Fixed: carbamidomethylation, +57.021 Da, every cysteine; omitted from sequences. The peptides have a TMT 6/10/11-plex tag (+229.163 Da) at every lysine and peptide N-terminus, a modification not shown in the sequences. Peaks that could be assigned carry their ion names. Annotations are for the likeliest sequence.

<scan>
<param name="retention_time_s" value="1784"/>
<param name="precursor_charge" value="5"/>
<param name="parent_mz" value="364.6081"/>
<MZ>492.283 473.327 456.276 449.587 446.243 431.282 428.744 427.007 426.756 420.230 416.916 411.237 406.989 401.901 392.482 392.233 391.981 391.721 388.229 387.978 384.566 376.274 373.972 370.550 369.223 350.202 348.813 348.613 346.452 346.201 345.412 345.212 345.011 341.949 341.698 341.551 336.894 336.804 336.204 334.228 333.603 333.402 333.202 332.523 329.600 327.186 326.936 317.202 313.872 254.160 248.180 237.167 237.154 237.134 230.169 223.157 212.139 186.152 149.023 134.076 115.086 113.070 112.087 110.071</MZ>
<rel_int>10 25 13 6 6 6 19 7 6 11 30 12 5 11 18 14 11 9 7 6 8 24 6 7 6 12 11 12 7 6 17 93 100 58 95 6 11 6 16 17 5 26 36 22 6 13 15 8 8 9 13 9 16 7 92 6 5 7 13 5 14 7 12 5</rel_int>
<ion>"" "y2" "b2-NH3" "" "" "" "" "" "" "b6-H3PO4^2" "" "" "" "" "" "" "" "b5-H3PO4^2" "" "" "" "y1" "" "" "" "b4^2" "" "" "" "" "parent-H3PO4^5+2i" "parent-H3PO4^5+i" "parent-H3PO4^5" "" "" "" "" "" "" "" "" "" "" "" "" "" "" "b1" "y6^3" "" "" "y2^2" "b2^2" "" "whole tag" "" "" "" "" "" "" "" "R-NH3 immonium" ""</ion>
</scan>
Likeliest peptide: SRPET[Phospho]GRPRPK
ID confidence: very high
Error: +0.6 ppm
Precursor neutral mass: 1818.004 Da
Residues the ladder does not order: P3-E4, G6-R9

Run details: Derived from Homo sapiens. Tryptic phosphopeptides enriched by Fe(III)-IMAC, TMT 10-plex labeled, mixed, high pH C18 fractionated; nano LC-MS/MS on Q Exactive, MS2-based TMT quantitation. The sample: material: biliary tract cancer cells; strain: KKU-100; time: 15 min; extract: Fe(III)-IMAC phosphopeptide enrichment. The sample was digested using trypsin. Acquired on Q Exactive.